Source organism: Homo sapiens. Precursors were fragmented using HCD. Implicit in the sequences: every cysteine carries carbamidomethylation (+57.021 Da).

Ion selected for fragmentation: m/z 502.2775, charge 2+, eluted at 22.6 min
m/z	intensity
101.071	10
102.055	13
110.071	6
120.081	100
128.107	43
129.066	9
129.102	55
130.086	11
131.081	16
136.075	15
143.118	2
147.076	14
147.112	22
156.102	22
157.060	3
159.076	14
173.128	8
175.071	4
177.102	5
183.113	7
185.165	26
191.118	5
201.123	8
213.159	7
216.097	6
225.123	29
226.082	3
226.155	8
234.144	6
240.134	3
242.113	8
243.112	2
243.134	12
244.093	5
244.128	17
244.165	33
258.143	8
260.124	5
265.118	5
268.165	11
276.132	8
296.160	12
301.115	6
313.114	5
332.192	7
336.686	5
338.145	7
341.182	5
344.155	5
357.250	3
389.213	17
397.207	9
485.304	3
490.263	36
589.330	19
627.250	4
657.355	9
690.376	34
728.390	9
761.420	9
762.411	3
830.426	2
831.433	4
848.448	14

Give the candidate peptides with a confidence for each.
(+42.01)-LSATVTGGQK
P(correct): 0.90

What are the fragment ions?
101.07: Q immonium, 128.11: a(1), 129.10: y(1)-H2O, 130.09: y(1)-NH3, 147.11: y(1), 156.10: b(1), 216.10: internal-TGG, 225.12: b(2)-H2O, 242.11: internal-SAT-H2O, 243.13: b(2), 258.14: y(2)-NH3, 260.12: internal-SAT, 296.16: b(3)-H2O, 332.19: y(3), 336.69: y(7)-H2O++, 344.16: internal-TGGQ, 389.21: y(4), 397.21: b(4)-H2O, 490.26: y(5), 589.33: y(6), 690.38: y(7), 761.42: y(8), 830.43: y(9)-H2O, 848.45: y(9)

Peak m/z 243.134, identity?
m/z 243.134 is labelled b(2), which refers to the first 2 residues (LS), charge 1+.